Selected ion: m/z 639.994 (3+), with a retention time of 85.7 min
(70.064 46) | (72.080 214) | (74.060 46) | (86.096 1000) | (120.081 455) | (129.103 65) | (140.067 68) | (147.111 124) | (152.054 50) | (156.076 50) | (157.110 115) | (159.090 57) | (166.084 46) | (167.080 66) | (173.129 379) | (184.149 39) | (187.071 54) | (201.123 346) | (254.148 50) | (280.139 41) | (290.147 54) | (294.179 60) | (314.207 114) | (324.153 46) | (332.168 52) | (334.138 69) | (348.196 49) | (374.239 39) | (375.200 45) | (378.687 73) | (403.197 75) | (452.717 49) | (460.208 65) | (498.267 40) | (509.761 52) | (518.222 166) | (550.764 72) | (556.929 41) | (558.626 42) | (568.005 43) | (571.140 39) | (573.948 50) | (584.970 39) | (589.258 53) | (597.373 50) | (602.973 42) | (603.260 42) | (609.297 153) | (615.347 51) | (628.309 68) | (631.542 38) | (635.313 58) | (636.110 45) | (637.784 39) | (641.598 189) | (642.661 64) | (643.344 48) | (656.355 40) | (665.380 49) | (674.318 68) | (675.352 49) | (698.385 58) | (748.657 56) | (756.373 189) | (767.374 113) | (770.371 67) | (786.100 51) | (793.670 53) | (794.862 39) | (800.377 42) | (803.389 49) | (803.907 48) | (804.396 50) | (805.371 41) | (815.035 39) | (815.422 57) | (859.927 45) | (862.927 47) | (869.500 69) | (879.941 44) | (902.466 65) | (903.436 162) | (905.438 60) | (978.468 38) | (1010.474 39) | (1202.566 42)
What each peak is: [(70.064, "imm. P"), (74.060, "y1++"), (86.096, "imm. L/I"), (120.081, "imm. F"), (129.103, "y1-H2O"), (147.111, "y1"), (173.129, "a2"), (187.071, "int. AD"), (201.123, "b2"), (294.179, "y2"), (314.207, "b3"), (334.138, "int. FAD"), (378.687, "y6++"), (403.197, "int. APSF"), (518.222, "int. PSFAD"), (609.297, "y5"), (698.385, "b7-H2O"), (756.373, "y6"), (767.374, "y13++"), (902.466, "b9"), (903.436, "y7"), (1202.566, "y10")]
Candidate peptides:
* SIIAPSFADIFFNNSFK (very high, 99%)
Mods: none; Formula: C92H132N20O25; Share of listed intensity explained: 52%; Source protein: 3-isopropylmalate dehydratase small subunit (leuD, A0ABR6VD09); Protein's organism: Pseudomonas taiwanensis; Neutral mass: 1916.960 Da

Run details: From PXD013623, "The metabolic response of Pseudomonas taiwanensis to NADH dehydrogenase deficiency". The biological source of the sample is Pseudomonas taiwanensis. The study tests whether the three respiratory-chain NADH dehydrogenases of the obligate aerobe Pseudomonas taiwanensis are essential, and how knocking out their genes affects physiology and metabolism. Proteomes of wild type and knockout strains were sampled at early, mid and late exponential growth. Sample details: strain: VLB120; material: cells. Proteins were digested with trypsin. Instrument of acquisition: 6550 iFunnel Q-TOF LC/MS.